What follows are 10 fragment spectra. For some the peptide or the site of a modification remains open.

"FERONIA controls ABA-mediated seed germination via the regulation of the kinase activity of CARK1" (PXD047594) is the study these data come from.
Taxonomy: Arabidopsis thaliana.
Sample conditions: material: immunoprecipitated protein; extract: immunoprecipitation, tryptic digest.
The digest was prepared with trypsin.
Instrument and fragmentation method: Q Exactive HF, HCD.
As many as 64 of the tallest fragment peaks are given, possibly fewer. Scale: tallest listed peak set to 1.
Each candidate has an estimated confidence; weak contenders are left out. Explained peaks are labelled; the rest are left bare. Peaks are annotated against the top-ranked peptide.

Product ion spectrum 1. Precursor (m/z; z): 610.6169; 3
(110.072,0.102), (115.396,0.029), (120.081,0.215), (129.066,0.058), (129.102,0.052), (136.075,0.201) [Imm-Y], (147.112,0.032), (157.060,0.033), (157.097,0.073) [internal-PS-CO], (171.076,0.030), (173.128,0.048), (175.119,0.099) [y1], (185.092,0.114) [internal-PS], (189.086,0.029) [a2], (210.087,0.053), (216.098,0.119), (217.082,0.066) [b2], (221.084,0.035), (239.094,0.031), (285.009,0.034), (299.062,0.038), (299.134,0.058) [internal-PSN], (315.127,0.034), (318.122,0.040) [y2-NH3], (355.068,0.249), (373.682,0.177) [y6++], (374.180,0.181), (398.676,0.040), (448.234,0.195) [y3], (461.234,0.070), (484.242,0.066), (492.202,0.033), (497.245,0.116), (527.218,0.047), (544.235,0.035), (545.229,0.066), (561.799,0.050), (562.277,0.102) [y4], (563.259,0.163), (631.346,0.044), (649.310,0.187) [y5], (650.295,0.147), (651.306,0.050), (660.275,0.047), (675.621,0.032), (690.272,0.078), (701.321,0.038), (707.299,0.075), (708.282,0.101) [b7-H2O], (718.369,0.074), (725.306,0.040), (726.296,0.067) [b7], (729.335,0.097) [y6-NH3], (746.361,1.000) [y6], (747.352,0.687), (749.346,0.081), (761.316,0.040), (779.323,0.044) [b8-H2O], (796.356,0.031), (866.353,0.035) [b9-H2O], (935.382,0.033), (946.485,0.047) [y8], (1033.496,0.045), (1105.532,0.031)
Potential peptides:
* TN[+0.9840]TTGSYASSLPSNLC[+57.0215]R | unlikely, 15%
* TNTTGSYASSLPSNLC[+57.0215]R as its M+1 isotope | unlikely, 10%
* TNTTGSYASSLPSN[+0.9840]LC[+57.0215]R | unlikely, 10%

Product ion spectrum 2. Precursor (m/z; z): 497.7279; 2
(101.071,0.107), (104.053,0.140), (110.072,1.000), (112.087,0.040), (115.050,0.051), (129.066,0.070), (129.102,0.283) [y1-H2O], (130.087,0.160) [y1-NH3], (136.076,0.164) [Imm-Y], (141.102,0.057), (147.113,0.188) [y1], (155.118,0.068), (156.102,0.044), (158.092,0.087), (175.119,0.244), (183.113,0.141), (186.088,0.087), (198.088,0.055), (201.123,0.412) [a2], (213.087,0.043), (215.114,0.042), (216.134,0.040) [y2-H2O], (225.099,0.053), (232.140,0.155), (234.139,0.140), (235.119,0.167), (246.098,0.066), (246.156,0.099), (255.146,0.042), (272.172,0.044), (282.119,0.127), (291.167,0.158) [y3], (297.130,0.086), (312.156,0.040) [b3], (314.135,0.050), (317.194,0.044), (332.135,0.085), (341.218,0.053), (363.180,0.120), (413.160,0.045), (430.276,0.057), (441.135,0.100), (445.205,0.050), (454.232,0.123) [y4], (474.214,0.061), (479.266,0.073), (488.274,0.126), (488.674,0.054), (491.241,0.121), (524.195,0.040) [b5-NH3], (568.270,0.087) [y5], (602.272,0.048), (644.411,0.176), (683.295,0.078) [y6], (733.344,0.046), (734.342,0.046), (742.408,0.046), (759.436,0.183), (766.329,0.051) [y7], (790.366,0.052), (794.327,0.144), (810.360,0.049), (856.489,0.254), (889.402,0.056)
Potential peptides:
* DIT[-18.0106]DNYGSK | likely, 65%
* D[-18.0106]ITDNYGSK | unlikely, 20%
The fragments leave the site open.

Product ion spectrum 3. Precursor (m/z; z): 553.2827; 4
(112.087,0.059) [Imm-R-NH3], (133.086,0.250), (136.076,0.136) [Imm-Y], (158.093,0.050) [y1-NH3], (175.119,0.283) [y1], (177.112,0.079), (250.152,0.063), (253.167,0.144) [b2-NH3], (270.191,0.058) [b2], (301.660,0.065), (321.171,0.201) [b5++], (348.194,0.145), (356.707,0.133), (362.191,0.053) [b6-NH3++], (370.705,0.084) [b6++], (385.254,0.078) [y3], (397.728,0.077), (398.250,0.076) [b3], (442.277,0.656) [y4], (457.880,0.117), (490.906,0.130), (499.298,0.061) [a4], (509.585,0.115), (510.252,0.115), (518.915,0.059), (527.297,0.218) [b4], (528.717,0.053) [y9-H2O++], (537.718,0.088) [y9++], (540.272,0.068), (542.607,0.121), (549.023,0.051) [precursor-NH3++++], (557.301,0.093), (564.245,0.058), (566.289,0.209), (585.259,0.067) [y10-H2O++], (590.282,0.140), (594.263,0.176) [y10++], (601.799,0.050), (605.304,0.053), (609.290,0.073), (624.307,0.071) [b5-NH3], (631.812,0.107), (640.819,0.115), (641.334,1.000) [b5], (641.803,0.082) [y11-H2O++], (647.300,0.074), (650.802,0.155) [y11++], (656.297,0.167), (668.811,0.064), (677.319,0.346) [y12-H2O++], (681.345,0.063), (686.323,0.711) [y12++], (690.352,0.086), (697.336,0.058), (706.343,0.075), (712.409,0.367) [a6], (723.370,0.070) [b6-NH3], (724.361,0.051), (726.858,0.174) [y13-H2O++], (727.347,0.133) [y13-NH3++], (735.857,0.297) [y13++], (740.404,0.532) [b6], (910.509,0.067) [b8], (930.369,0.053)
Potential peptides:
* LRQENVVALLGYC[+57.0215]VDGPLR with a calcium ion in place of two protons (+37.947 Da); the site is not settled | probable, 90%

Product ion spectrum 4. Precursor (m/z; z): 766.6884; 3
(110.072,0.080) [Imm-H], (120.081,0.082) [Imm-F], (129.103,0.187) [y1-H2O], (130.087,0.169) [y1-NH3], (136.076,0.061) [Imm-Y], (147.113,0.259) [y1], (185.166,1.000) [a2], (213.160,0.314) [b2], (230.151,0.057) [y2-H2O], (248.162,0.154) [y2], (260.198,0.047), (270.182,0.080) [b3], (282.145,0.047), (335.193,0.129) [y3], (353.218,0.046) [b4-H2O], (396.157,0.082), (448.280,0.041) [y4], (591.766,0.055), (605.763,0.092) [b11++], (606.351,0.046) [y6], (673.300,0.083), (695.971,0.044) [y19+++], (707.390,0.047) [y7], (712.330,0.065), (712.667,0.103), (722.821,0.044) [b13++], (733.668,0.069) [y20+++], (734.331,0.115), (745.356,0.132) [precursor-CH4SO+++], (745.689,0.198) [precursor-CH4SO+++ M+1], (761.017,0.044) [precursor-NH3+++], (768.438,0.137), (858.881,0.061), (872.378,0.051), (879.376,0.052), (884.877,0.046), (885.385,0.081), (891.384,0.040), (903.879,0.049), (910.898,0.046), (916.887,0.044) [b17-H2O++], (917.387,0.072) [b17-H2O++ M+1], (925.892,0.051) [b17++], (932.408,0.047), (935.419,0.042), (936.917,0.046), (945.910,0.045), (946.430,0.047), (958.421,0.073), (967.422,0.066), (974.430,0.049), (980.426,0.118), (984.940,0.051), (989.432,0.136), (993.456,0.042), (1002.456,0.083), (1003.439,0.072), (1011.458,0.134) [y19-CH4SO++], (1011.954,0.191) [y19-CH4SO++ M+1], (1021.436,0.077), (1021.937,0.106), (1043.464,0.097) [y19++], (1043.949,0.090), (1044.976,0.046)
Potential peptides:
* VLGTFGYHAPEYAM[+15.9949]TGTLSTK and a potassium ion in place of a proton (+37.956 Da), position not fixed by the fragments | probable, 90%

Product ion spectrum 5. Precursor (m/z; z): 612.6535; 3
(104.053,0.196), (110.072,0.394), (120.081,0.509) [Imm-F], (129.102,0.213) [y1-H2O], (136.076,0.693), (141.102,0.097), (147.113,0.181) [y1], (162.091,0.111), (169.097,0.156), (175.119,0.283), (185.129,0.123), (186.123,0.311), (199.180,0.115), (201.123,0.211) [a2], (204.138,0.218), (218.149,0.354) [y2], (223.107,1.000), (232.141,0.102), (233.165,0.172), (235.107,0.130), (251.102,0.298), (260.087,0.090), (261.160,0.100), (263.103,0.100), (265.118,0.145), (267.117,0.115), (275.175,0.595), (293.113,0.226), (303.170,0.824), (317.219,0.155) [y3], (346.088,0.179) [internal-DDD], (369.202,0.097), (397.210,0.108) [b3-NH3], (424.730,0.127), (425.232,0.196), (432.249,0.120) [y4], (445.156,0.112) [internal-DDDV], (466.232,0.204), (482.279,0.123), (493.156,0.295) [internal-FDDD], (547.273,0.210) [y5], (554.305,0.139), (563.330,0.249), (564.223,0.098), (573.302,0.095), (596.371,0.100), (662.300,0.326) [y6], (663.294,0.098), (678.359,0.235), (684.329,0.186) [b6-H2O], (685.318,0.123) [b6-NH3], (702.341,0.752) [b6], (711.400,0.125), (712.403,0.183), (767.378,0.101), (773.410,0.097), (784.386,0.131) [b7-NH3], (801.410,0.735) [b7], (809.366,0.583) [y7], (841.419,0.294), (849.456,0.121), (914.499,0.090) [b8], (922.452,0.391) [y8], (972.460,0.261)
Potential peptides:
* DIK[+57.0215]SSNVLLFDDDVAK | possible, 45%
* [+57.0215]-DIKSSNVLLFDDDVAK | unlikely, 20%
* D[+57.0215]IKSSNVLLFDDDVAK | unlikely, 5%
The fragments leave the site open.

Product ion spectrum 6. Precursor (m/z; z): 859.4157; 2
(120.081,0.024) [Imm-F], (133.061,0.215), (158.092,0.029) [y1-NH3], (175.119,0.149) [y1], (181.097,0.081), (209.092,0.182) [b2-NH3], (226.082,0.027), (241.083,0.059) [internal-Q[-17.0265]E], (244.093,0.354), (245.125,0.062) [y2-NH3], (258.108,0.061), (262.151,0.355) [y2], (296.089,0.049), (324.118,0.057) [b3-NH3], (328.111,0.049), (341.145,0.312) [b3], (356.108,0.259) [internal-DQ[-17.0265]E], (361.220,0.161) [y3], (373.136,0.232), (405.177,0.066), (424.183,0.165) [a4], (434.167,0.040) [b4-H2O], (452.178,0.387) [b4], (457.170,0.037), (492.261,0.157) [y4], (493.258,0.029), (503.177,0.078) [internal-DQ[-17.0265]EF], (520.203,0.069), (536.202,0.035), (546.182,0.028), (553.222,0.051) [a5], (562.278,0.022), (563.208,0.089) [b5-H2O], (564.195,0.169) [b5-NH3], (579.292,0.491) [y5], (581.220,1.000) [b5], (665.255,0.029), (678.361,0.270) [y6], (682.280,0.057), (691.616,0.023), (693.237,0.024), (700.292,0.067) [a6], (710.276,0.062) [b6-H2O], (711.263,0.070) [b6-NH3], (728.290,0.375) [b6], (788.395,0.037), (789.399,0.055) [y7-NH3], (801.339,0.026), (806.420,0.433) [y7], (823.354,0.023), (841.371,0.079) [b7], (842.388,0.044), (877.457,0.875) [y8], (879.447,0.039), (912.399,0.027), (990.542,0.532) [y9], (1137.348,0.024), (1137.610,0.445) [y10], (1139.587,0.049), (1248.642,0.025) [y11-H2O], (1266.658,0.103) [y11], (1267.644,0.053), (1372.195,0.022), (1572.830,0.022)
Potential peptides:
* QPDQ[-17.0265]EFLAQVSMVSR | likely, 70%

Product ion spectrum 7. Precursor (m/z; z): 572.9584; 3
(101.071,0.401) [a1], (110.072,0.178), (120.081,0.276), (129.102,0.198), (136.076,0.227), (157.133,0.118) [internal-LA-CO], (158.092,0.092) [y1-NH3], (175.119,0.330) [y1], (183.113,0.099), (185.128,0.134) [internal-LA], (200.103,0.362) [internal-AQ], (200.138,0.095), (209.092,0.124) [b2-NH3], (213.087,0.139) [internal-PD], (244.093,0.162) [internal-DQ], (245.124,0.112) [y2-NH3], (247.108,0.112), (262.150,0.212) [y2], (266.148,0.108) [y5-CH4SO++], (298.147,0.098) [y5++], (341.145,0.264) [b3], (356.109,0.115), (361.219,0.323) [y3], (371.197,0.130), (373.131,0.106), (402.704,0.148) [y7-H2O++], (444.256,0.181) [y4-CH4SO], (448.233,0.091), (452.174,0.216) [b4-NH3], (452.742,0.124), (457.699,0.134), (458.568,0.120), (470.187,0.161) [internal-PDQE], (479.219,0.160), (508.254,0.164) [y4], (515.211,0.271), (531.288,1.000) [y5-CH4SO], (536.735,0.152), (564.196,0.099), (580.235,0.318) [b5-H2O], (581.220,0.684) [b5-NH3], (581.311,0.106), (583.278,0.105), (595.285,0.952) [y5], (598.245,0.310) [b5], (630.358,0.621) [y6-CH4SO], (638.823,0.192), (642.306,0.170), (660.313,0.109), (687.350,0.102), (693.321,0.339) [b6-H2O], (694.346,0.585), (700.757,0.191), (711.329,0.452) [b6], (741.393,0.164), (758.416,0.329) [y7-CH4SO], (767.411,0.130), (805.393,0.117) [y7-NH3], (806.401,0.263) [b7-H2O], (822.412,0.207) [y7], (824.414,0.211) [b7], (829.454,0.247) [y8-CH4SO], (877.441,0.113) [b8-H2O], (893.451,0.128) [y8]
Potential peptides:
* QPDQELLAQVSM[+15.9949]VSR | likely, 75%

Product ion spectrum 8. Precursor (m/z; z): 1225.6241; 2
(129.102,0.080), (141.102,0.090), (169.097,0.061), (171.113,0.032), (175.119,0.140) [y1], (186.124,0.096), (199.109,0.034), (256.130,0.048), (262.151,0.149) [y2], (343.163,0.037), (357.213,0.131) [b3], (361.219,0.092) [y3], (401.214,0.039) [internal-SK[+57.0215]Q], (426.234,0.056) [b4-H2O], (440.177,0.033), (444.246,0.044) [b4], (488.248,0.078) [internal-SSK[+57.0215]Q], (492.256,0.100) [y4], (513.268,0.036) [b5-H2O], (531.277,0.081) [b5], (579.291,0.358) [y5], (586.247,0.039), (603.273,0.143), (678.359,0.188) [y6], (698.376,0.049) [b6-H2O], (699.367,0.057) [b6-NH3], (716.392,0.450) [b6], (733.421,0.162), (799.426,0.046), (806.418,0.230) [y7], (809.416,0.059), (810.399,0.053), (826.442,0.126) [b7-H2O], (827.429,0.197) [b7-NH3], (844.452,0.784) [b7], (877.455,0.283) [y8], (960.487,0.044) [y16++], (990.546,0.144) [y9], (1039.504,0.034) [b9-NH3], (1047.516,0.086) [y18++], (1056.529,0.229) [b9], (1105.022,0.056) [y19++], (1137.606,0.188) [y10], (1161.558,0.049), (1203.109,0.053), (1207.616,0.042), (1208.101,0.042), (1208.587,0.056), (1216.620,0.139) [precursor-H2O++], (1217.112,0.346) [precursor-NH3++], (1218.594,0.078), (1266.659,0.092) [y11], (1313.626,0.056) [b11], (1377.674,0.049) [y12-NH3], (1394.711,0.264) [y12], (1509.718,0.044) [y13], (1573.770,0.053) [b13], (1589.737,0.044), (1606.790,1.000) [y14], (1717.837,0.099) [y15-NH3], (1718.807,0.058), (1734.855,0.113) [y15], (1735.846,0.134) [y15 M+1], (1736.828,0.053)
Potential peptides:
* KLDSSK[+57.0215]QPDQEFLAQVSMVSR | probable, 90%
PTMs: carbamidomethylation on K6
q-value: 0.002

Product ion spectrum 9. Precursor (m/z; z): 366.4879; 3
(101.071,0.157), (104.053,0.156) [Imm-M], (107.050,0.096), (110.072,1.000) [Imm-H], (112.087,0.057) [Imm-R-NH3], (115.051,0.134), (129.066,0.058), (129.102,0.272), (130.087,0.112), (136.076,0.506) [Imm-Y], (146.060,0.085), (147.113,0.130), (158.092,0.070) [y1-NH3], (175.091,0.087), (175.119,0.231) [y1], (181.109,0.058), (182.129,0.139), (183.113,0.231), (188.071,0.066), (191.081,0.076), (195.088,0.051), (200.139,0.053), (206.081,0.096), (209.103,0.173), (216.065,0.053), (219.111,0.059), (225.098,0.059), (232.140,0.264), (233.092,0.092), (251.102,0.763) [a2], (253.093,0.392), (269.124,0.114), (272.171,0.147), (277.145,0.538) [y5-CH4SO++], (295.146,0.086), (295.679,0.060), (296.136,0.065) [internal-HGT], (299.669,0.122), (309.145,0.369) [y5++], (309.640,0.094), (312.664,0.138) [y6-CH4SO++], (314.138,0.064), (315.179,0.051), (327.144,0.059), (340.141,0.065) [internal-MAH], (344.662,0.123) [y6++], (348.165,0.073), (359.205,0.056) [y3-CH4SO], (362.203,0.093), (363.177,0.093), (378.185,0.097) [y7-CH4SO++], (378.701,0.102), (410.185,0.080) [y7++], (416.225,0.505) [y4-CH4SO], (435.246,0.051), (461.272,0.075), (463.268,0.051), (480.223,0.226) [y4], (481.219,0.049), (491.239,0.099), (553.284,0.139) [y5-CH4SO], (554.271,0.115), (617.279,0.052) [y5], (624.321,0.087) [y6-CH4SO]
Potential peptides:
* DYMAHGTM[+15.9949]R | likely, 75%

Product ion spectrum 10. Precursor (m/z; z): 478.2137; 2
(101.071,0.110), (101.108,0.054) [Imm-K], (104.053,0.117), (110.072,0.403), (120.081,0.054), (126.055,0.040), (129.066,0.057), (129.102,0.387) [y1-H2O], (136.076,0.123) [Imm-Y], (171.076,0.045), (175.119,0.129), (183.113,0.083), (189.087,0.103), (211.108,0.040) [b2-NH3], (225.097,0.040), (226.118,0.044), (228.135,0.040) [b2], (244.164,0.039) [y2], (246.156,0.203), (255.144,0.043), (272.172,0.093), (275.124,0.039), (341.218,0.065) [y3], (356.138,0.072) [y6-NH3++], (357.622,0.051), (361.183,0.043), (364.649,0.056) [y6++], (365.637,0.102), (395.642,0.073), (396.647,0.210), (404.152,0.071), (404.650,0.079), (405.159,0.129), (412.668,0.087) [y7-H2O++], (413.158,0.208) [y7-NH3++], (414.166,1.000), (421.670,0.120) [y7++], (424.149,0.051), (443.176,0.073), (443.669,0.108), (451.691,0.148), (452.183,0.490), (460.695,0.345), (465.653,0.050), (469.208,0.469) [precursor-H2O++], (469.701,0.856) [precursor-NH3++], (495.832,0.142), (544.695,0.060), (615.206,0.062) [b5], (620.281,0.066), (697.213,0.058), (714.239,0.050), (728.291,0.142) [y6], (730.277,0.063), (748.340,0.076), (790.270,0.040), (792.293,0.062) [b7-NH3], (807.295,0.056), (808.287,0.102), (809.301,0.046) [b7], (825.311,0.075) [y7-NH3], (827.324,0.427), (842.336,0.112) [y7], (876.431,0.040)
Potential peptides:
* LNGEYPPK with a calcium ion in place of two protons (+37.947 Da); the site is not settled | probable, 90%